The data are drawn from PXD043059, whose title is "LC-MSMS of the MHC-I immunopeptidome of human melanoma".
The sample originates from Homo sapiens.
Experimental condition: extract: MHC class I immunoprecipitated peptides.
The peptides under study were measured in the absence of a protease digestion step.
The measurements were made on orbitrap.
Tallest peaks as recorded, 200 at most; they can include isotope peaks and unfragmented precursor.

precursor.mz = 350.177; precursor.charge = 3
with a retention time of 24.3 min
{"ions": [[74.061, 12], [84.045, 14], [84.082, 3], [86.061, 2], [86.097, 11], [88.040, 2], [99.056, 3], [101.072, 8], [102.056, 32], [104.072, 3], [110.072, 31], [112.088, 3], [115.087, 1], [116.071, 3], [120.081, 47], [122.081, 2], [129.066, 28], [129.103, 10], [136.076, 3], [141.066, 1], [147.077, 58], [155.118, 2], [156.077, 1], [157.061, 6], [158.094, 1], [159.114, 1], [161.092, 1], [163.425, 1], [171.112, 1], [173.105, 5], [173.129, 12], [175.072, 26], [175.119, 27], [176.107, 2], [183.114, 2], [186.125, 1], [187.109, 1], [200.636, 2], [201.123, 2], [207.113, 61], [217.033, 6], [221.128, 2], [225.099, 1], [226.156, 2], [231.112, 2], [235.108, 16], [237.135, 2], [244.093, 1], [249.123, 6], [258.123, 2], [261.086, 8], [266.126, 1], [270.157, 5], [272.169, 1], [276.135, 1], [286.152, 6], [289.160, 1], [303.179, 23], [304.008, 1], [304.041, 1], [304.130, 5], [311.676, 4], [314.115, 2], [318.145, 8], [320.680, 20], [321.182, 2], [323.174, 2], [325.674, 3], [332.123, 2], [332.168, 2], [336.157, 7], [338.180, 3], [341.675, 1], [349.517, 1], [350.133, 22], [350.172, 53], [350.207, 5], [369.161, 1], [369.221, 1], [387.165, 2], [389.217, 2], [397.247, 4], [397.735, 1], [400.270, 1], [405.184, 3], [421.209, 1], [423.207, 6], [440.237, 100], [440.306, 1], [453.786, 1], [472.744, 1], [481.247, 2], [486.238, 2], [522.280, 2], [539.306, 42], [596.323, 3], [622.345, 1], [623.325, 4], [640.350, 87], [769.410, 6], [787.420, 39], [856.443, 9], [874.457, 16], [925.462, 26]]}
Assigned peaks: 74.061 immonium T | 84.045 immonium Q-NH3 | 101.072 immonium Q | 110.072 immonium H | 112.088 immonium R-NH3 | 120.081 immonium F | 147.077 a2+ | 157.061 b2-H2O+ | 158.094 y1-NH3+ | 173.129 internal-TV-CO | 175.072 b2+ | 175.119 y1+ | 183.114 internal-TV-H2O | 201.123 internal-TV | 207.113 internal-SF-CO | 221.128 internal-FT-CO | 231.112 internal-FT-H2O | 235.108 internal-SF | 237.135 internal-VH | 244.093 b3-H2O+ | 249.123 internal-FT | 266.126 internal-HQ | 270.157 y4++ | 286.152 y2-NH3+ | 303.179 y2+ | 311.676 y5-H2O++ | 318.145 internal-SFT-H2O | 320.680 y5++ | 321.182 y5++ M+1 | 336.157 internal-SFT | 338.180 internal-TVH | 423.207 y3-NH3+ | 440.237 y3+ | 481.247 y8++ | 522.280 y4-NH3+ | 539.306 y4+ | 622.345 y5-H2O+ | 623.325 y5-NH3+ | 640.350 y5+ | 769.410 y6-H2O+ | 787.420 y6+ | 856.443 y7-H2O+ | 874.457 y7+
Peptide: SSSFTVHQR [high, 99%]
Mods: none | Formula: C44H69N15O15 | Calculated mass: 1047.5098 Da | Share of listed intensity explained: 71% | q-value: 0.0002 | Protein: Zinc finger protein 620 (ZNF620, Q6ZNG0) | Protein positions: 320-328 | Taxon: Homo sapiens | Order not fixed by the main ion series: none